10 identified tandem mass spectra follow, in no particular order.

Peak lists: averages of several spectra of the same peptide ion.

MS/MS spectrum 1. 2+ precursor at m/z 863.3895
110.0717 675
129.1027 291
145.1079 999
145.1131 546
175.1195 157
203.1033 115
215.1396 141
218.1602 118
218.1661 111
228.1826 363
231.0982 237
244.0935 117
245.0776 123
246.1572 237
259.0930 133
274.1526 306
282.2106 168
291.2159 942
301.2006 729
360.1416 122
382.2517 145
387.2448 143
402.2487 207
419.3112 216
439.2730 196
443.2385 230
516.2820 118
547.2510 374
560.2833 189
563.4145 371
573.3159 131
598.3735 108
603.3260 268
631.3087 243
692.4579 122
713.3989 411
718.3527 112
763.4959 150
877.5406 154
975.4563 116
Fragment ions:
175.1195	y1 +R
274.1526	b1 +(+144.10)-E
516.2820	b3 +LE
631.3087	b4 +D
443.2385	y4-CH4SO
246.1572	a1
145.1079	cleaved tag
Call: (+144.10)-ELEDATETADAM(+15.99)NR
Confidence: 90%
Chemical formula: C65[13C]3H112N19[15N]O30S | Share of listed intensity explained: 22% | Cleavages seen: 4 of 13

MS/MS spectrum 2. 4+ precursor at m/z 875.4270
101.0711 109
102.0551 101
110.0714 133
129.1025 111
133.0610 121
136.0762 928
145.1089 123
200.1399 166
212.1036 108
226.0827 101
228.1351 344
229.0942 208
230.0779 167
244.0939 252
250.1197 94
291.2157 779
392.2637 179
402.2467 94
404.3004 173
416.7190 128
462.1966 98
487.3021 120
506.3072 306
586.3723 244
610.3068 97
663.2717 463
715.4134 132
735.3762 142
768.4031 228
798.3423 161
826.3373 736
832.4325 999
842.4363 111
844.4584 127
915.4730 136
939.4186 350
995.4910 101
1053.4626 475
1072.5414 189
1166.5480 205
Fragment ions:
291.2157	y1 +K(+144.10)
392.2637	y2 +T
506.3072	y3 +N
735.3762	y5 +ND
832.4325	y6 +P
416.7190	y6^2+
995.4910	y7 +Y
462.1966	b3 +(+144.10)-DSD
663.2717	b5 +SN
826.3373	b6 +Y
939.4186	b7 +I
1053.4626	b8 +N
1166.5480	b9 +L
798.3423	a6
200.1399	int(IN-CO)
212.1036	int(PN)
228.1351	int(IN)
229.0942	int(NN)
230.0779	int(ND)
244.0939	int(DQ)
101.0711	immonium Q
102.0551	immonium E
136.0762	immonium Y
145.1089	cleaved tag
Call: (+144.10)-DSDSNYINLINNGNILIDQENYPNDNTK(+144.10)
Confidence: 90%
Chemical formula: C143[13C]6H232N40[15N]2O55 | Share of listed intensity explained: 78% | Cleavages seen: 12 of 27

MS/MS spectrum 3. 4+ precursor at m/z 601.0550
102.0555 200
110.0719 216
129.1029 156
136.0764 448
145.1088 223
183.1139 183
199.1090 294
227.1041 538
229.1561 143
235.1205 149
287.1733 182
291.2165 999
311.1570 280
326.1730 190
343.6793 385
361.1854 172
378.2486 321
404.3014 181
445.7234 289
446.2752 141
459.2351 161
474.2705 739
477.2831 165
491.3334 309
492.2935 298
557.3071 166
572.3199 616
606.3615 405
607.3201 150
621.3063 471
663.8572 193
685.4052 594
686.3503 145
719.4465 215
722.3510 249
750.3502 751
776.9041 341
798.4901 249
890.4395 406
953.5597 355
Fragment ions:
291.2165	y1 +K(+144.10)
378.2486	y2 +S
491.3334	y3 +I
606.3615	y4 +D
719.4465	y5 +I
953.5597	y7 +PH
477.2831	y7^2+
663.8572	y10^2+ +VNC(+57.02)
776.9041	y12^2+ +PE
361.1854	b2 +(+144.10)-ES
474.2705	b3 +I
621.3063	b4 +M(+15.99)
750.3502	b5 +E
557.3071	b4-CH4SO
686.3503	b5-CH4SO
446.2752	a3
722.3510	a5
199.1090	int(PE-CO)
227.1041	int(PE)
235.1205	int(PH)
326.1730	int(EVP)
102.0555	immonium E
110.0719	immonium H
145.1088	cleaved tag
Call: (+144.10)-ESIM(+15.99)EVPEVNC(+57.02)PHIDISK(+144.10)
Confidence: 99%
Chemical formula: C97[13C]6H169N25[15N]2O34S2 | Share of listed intensity explained: 63% | Cleavages seen: 12 of 17

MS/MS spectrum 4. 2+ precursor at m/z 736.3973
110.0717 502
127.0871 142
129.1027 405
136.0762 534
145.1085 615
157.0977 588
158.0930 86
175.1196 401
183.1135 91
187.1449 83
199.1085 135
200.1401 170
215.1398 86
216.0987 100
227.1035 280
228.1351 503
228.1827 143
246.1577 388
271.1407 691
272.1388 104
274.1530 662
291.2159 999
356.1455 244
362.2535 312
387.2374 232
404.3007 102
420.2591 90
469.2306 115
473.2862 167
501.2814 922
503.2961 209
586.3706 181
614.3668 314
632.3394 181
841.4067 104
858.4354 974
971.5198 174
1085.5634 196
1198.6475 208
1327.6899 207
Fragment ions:
175.1196	y1 +R
503.2961	y4 +ITN
632.3394	y5 +E
858.4354	y7 +PE
971.5198	y8 +L
1085.5634	y9 +N
1198.6475	y10 +L
274.1530	b1 +(+144.10)-E
387.2374	b2 +L
501.2814	b3 +N
614.3668	b4 +L
158.0930	y1-NH3
272.1388	y2-NH3
841.4067	y7-NH3
246.1577	a1
473.2862	a3
586.3706	a4
187.1449	int(IT-CO)
199.1085	int(PE-CO)
200.1401	int(LN-CO)
215.1398	int(IT)
216.0987	int(TN)
227.1035	int(PE)
228.1351	int(LN)
356.1455	int(PEE)
469.2306	int(LPEE)
145.1085	cleaved tag
Call: (+144.10)-ELNLPEEITNR
Confidence: 99%
Chemical formula: C60[13C]3H106N17[15N]O22 | Share of listed intensity explained: 62% | Cleavages seen: 7 of 10 | Organism: Plasmodium falciparum

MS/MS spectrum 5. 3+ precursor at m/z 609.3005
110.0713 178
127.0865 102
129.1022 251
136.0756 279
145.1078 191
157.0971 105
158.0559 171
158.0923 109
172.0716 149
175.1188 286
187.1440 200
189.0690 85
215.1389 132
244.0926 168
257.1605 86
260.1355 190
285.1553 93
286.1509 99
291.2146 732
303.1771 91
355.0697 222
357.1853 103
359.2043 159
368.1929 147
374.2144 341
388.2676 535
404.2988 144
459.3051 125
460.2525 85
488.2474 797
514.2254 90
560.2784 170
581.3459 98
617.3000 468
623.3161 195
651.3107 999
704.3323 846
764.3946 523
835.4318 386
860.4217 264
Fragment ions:
175.1188	y1 +R
303.1771	y3 +GA
374.2144	y4 +A
560.2784	y6 +GE
617.3000	y7 +G
704.3323	y8 +S
860.4217	y10 +GV
260.1355	b1 +(+144.10)-D
359.2043	b2 +V
488.2474	b3 +E
651.3107	b4 +Y
764.3946	b5 +L
835.4318	b6 +A
158.0923	y1-NH3
286.1509	y3-NH3
357.1853	y4-NH3
460.2525	a3
623.3161	a4
129.1022	int(GV-CO)
157.0971	int(GV)
189.0690	int(MG)
244.0926	int(GGE)
136.0756	immonium Y
145.1078	cleaved tag
Call: (+144.10)-DVEYLAMGVSGGEAGAR
Confidence: 99%
Chemical formula: C74[13C]3H124N21[15N]O27S | Share of listed intensity explained: 69% | Cleavages seen: 13 of 16

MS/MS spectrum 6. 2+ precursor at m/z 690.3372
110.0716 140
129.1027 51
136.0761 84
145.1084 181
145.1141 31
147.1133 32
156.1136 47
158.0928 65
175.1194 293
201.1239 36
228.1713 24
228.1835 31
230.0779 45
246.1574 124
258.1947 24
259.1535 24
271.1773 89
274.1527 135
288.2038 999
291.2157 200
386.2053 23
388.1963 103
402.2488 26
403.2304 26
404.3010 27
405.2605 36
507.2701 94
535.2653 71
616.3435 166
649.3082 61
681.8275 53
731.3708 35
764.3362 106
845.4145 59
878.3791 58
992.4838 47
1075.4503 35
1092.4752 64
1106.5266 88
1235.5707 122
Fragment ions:
175.1194	y1 +R
288.2038	y2 +L
403.2304	y3 +D
616.3435	y5 +NV
731.3708	y6 +D
845.4145	y7 +N
992.4838	y8 +F
1106.5266	y9 +N
274.1527	b1 +(+144.10)-E
388.1963	b2 +N
535.2653	b3 +F
649.3082	b4 +N
764.3362	b5 +D
878.3791	b6 +N
1092.4752	b8 +VD
158.0928	y1-NH3
271.1773	y2-NH3
386.2053	y3-NH3
1075.4503	b8-NH3
246.1574	a1
507.2701	a3
681.8275	precursor-NH3^2+
230.0779	int(ND)
145.1084	cleaved tag
Call: (+144.10)-ENFNDNVDLR
Confidence: 99%
Chemical formula: C55[13C]3H90N17[15N]O21 | Share of listed intensity explained: 76% | Cleavages seen: 9 of 9

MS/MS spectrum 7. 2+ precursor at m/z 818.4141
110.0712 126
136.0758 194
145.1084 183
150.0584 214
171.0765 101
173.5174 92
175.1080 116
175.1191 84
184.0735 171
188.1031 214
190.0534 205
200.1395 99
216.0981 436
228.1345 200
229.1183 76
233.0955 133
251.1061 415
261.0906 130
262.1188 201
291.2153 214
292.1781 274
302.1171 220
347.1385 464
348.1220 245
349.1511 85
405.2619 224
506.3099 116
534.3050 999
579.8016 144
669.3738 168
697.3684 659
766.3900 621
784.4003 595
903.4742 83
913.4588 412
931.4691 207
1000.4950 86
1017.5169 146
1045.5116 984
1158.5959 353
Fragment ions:
150.0584	y1 +M
251.1061	y2 +T
292.1781	b1 +(+144.10)-F
405.2619	b2 +L
534.3050	b3 +E
697.3684	b4 +Y
784.4003	b5 +S
931.4691	b6 +F
1045.5116	b7 +N
1158.5959	b8 +L
233.0955	y2-H2O
347.1385	y3-H2O
348.1220	y3-NH3
766.3900	b5-H2O
913.4588	b6-H2O
506.3099	a3
669.3738	a4
903.4742	a6
1017.5169	a7
188.1031	int(NT-CO)
200.1395	int(NL-CO)
216.0981	int(NT)
228.1345	int(NL)
262.1188	int(FN)
349.1511	int(SFN)
136.0758	immonium Y
145.1084	cleaved tag
Call: (+144.10)-FLEYSFNLLNTM
Confidence: 99%
Chemical formula: C74[13C]3H114N15[15N]O21S | Share of listed intensity explained: 83% | Cleavages seen: 10 of 11

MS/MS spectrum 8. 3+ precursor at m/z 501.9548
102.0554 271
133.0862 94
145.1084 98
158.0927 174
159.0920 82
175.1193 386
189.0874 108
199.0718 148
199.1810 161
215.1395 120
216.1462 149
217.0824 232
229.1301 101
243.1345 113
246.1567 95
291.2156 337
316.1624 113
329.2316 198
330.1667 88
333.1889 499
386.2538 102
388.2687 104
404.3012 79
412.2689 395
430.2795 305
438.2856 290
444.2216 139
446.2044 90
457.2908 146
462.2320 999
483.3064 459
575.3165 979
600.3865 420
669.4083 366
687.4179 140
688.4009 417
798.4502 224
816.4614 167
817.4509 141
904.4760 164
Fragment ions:
175.1193	y1 +R
246.1567	y2 +A
333.1889	y3 +S
462.2320	y4 +E
575.3165	y5 +I
688.4009	y6 +L
817.4509	y7 +E
904.4760	y8 +S
216.1462	b1 +(+144.10)-A
329.2316	b2 +L
430.2795	b3 +T
600.3865	b5 +AV
687.4179	b6 +S
816.4614	b7 +E
158.0927	y1-NH3
229.1301	y2-NH3
316.1624	y3-NH3
444.2216	y4-H2O
412.2689	b3-H2O
483.3064	b4-H2O
669.4083	b6-H2O
798.4502	b7-H2O
189.0874	int(SE-CO)
199.0718	int(SE-H2O)
215.1395	int(LT)
217.0824	int(SE)
243.1345	int(EL)
330.1667	int(SEL)
102.0554	immonium E
145.1084	cleaved tag
Call: (+144.10)-ALTAVSELIESAR
Confidence: 99%
Chemical formula: C62[13C]3H114N17[15N]O22 | Share of listed intensity explained: 85% | Cleavages seen: 11 of 12

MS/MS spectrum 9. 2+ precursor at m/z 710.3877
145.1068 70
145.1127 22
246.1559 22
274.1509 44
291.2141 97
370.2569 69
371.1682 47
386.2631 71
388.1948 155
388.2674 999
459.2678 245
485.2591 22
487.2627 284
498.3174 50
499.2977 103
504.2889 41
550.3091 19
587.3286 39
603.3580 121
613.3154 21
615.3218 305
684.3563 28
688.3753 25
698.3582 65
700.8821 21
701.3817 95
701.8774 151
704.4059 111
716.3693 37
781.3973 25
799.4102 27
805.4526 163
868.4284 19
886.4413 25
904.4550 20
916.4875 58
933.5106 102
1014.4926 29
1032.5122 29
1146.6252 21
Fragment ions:
291.2141	y1 +K(+144.10)
388.2674	y2 +P
603.3580	y4 +SQ
704.4059	y5 +T
805.4526	y6 +T
933.5106	y7 +Q
1146.6252	y9 +NV
274.1509	b1 +(+144.10)-E
388.1948	b2 +N
487.2627	b3 +V
615.3218	b4 +Q
716.3693	b5 +T
904.4550	b7 +TS
1032.5122	b8 +Q
370.2569	y2-H2O
498.3174	y3-H2O
499.2977	y3-NH3
916.4875	y7-NH3
371.1682	b2-NH3
698.3582	b5-H2O
799.4102	b6-H2O
886.4413	b7-H2O
1014.4926	b8-H2O
246.1559	a1
459.2678	a3
587.3286	a4
688.3753	a5
701.3817	precursor-H2O^2+
701.8774	precursor-NH3^2+
145.1068	cleaved tag
Call: (+144.10)-ENVQTTSQPK(+144.10)
Confidence: 99%
Chemical formula: C54[13C]6H102N16[15N]2O21 | Share of listed intensity explained: 93% | Cleavages seen: 9 of 9

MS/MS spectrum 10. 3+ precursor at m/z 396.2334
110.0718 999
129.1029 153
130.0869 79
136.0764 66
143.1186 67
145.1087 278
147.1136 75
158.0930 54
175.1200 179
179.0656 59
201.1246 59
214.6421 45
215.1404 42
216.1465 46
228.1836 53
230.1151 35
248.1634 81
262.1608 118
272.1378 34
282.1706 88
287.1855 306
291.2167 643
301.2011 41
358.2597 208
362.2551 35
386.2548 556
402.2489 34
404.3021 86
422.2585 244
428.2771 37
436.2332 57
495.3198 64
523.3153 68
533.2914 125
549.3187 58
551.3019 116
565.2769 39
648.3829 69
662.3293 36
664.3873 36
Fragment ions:
291.2167	y1 +K(+144.10)
422.2585	y2 +M
551.3019	y3 +E
664.3873	y4 +I
216.1465	b1 +(+144.10)-A
287.1855	b2 +A
386.2548	b3 +V
523.3153	b4 +H
262.1608	b4^2+
533.2914	y3-H2O
358.2597	a3
495.3198	a4
110.0718	immonium H
145.1087	cleaved tag
Call: (+144.10)-AAVHIEMK(+144.10)
Confidence: 99%
Chemical formula: C47[13C]6H91N13[15N]2O13S | Share of listed intensity explained: 70% | Cleavages seen: 7 of 7 | Organism: Plasmodium falciparum

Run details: Source organism: Plasmodium falciparum. The experiment used HCD for fragmentation.